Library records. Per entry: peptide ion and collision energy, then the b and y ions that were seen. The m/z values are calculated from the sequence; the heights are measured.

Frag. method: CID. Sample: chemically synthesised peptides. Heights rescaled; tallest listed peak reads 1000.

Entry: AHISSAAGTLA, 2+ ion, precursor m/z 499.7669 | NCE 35
203.139:103(y(2)+) 209.103:9(b(2)+) 284.148:2(b(6)++) 304.187:14(y(3)+) 319.666:2(b(7)++) 322.187:16(b(3)+) 348.177:7(b(8)++) 361.208:49(y(4)+) 398.701:184(b(9)++) 409.219:20(b(4)+)
432.245:170(y(5)+) 455.243:1000(b(10)++) 464.248:51(y(10)++) 503.282:1(y(6)+) 567.289:50(b(6)+) 590.314:14(y(7)+) 638.326:93(b(7)+) 677.346:13(y(8)+) 695.347:43(b(8)+) 790.430:7(y(9)+)
796.395:439(b(9)+) 909.479:30(b(10)+) 927.489:1(y(10)+)

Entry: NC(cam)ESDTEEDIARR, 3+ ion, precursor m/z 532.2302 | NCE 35
166.114:1(y(2)++) 175.119:22(y(1)+) 258.174:36(y(4)++) 275.081:114(b(2)+) 315.688:15(y(5)++) 331.220:5(y(2)+) 380.209:28(y(6)++) 402.257:14(y(3)+) 404.123:54(b(3)+) 444.730:43(y(7)++)
495.254:97(y(8)++) 552.768:74(y(9)++) 596.284:501(y(10)++) 606.182:16(b(5)+) 630.368:20(y(5)+) 660.805:1000(y(11)++) 707.230:14(b(6)+) 710.786:14(b(12)++) 740.820:87(y(12)++) 759.411:16(y(6)+)
836.273:10(b(7)+) 888.453:15(y(7)+) 965.315:9(b(8)+)

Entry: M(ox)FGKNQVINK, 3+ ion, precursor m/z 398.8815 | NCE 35
131.081:3(y(2)++) 147.113:51(y(1)+) 187.624:15(y(3)++) 237.158:19(y(4)++) 240.617:3(b(4)++) 261.156:85(y(2)+) 295.111:176(b(2)+) 297.639:25(b(5)++) 301.187:10(y(5)++) 352.133:29(b(3)+)
358.208:39(y(6)++) 361.668:174(b(6)++) 374.240:875(y(3)+) 411.202:142(b(7)++) 422.256:28(y(7)++) 450.767:1000(y(8)++) 467.744:32(b(8)++) 473.308:263(y(4)+) 480.228:37(b(4)+) 524.301:303(y(9)++)
524.766:312(b(9)++) 594.270:13(b(5)+) 601.367:23(y(5)+) 715.410:30(y(6)+) 722.329:56(b(6)+) 821.397:9(b(7)+) 900.526:1(y(8)+) 934.482:6(b(8)+)

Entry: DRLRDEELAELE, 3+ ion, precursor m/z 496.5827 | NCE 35
148.060:166(y(1)+) 261.145:185(y(2)+) 271.164:1(b(4)++) 272.135:1(b(2)+) 328.677:3(b(5)++) 385.219:2(b(3)+) 390.187:21(y(3)+) 393.199:4(b(6)++) 457.720:7(b(7)++) 461.224:12(y(4)+)
514.262:45(b(8)++) 541.320:1(b(4)+) 549.781:114(b(9)++) 552.264:1(y(9)++) 574.308:3(y(5)+) 614.302:1000(b(10)++) 670.844:57(b(11)++) 686.857:1(y(11)++) 703.351:1(y(6)+) 785.390:1(b(6)+)
832.393:1(y(7)+) 947.420:1(y(8)+) 1227.596:1(b(10)+)

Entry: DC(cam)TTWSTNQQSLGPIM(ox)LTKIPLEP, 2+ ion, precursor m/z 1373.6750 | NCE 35
455.250:233(y(4)+) 568.334:39(y(5)+) 664.240:21(b(5)+) 696.429:29(y(6)+) 751.272:14(b(6)+) 797.477:11(y(7)+) 852.319:6(b(7)+) 910.561:18(y(8)+) 948.019:14(y(17)++) 966.362:24(b(8)+)
998.543:2(y(18)++) 1057.596:82(y(9)+) 1090.012:26(b(19)++) 1094.421:46(b(9)+) 1146.554:238(b(20)++) 1170.680:22(y(10)+) 1185.622:14(y(21)++) 1195.080:32(b(21)++) 1222.479:40(b(10)+) 1251.622:175(b(22)++)
1267.733:100(y(11)+) 1309.511:87(b(11)+) 1316.143:1000(b(23)++) 1316.161:1000(y(23)++) 1324.755:232(y(12)+) 1422.595:95(b(12)+) 1437.839:43(y(13)+) 1479.617:47(b(13)+) 1524.871:59(y(14)+) 1576.670:7(b(14)+)
1652.929:26(y(15)+) 1689.754:20(b(15)+) 1780.988:38(y(16)+) 1836.789:2(b(16)+) 1895.031:9(y(17)+) 1949.873:20(b(17)+) 1996.078:13(y(18)+)

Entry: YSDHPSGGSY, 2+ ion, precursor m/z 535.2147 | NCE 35
182.081:308(y(1)+) 251.103:133(b(2)+) 269.113:154(y(2)+) 326.135:19(y(3)+) 366.130:32(b(3)+) 372.651:3(b(7)++) 383.156:24(y(4)+) 401.162:5(b(8)++) 410.167:1(y(8)++) 444.678:148(b(9)++)
453.683:15(y(9)++) 470.188:27(y(5)+) 503.188:538(b(4)+) 567.241:517(y(6)+) 600.241:34(b(5)+) 687.273:127(b(6)+) 704.300:53(y(7)+) 744.295:93(b(7)+) 801.316:372(b(8)+) 819.327:287(y(8)+)
888.348:1000(b(9)+) 906.359:198(y(9)+)

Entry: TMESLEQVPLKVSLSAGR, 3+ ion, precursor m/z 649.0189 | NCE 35
232.140:13(y(2)+) 233.095:54(b(2)+) 252.150:4(y(5)++) 295.666:5(y(6)++) 303.178:14(y(3)+) 345.201:5(y(7)++) 362.138:49(b(3)+) 390.210:38(y(4)+) 409.248:12(y(8)++) 449.170:29(b(4)+)
465.790:6(y(9)++) 503.294:64(y(5)+) 514.317:158(y(10)++) 562.254:51(b(5)+) 563.851:133(y(11)++) 590.326:76(y(6)+) 627.880:195(y(12)++) 628.831:197(b(11)++) 678.366:56(b(12)++) 689.394:41(y(7)+)
691.297:43(b(6)+) 692.401:284(y(13)++) 721.882:25(b(13)++) 748.943:144(y(14)++) 778.424:52(b(14)++) 792.459:342(y(15)++) 817.489:29(y(8)+) 819.355:31(b(7)+) 821.940:40(b(15)++) 856.981:1000(y(16)++)
857.458:1000(b(16)++) 885.969:36(b(17)++) 918.424:42(b(8)+) 922.501:15(y(17)++) 930.573:11(y(9)+) 1015.477:6(b(9)+) 1027.626:13(y(10)+) 1126.694:10(y(11)+) 1128.561:15(b(10)+)

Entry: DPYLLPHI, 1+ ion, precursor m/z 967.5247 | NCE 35
269.161:2(y(2)+) 366.214:440(y(3)+) 376.150:28(b(3)+) 479.298:46(y(4)+) 489.234:42(b(4)+) 592.382:64(y(5)+) 602.318:135(b(5)+) 699.371:9(b(6)+) 755.445:79(y(6)+) 836.430:76(b(7)+)
852.498:1000(y(7)+)

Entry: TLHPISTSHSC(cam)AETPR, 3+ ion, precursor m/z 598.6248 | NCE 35
175.119:1(y(1)+) 187.113:10(y(3)++) 215.139:4(b(2)+) 225.129:1(b(4)++) 251.635:3(y(4)++) 272.172:9(y(2)+) 287.153:1(y(5)++) 325.187:1(b(6)++) 352.198:151(b(3)+) 367.169:5(y(6)++)
373.219:25(y(3)+) 410.685:20(y(7)++) 419.227:1(b(8)++) 449.251:3(b(4)+) 479.214:19(y(8)++) 487.756:16(b(9)++) 502.262:12(y(4)+) 531.272:25(b(10)++) 562.335:10(b(5)+) 573.254:33(y(10)++)
573.299:33(y(5)+) 611.288:4(b(11)++) 616.770:42(y(11)++) 646.806:16(b(12)++) 649.367:2(b(6)+) 711.328:17(b(13)++) 721.838:1000(y(13)++) 733.330:31(y(6)+) 750.414:2(b(7)+) 761.851:4(b(14)++)
810.378:30(b(15)++) 820.362:51(y(7)+) 837.446:6(b(8)+) 846.910:1(y(15)++) 957.421:11(y(8)+) 974.505:3(b(9)+) 1044.453:3(y(9)+) 1061.537:1(b(10)+) 1145.500:3(y(10)+) 1232.532:3(y(11)+)